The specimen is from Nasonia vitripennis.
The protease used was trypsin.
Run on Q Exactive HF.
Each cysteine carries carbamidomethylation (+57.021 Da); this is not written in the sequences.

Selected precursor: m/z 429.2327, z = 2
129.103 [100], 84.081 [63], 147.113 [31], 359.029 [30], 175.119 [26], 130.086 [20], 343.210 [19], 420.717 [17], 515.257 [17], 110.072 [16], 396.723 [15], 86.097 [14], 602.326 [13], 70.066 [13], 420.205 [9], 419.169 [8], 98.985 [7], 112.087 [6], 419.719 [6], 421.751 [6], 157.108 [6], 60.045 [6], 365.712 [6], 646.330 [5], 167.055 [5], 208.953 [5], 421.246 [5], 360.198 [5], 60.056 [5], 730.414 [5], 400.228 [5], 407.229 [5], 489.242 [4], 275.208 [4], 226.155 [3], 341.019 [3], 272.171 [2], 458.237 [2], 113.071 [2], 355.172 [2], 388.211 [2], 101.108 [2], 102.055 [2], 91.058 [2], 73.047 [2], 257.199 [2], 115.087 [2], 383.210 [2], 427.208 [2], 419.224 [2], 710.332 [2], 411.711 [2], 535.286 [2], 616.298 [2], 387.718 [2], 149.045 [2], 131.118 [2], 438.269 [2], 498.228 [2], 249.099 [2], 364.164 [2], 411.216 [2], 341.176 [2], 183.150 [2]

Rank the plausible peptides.
RKDDAPR (0.98)

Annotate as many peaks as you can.
70.066: P immonium
84.081: K-NH3 immonium
101.108: K immonium
112.087: R-NH3 immonium
157.108: y(1)-H2O+
175.119: y(1)+
272.171: y(2)+
343.210: y(3)+
383.210: b(3)-NH3+
400.228: b(3)+
420.717: p-NH3++
458.237: y(4)+
498.228: b(4)-NH3+
515.257: b(4)+

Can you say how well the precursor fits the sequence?
Taking 429.2330 as the calculated m/z, the error equals -0.8 ppm.

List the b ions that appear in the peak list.
b3 and b4.

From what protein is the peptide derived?
Translocon-associated protein subunit beta (100117024, A0A7M7LJ56), residues 120 to 126.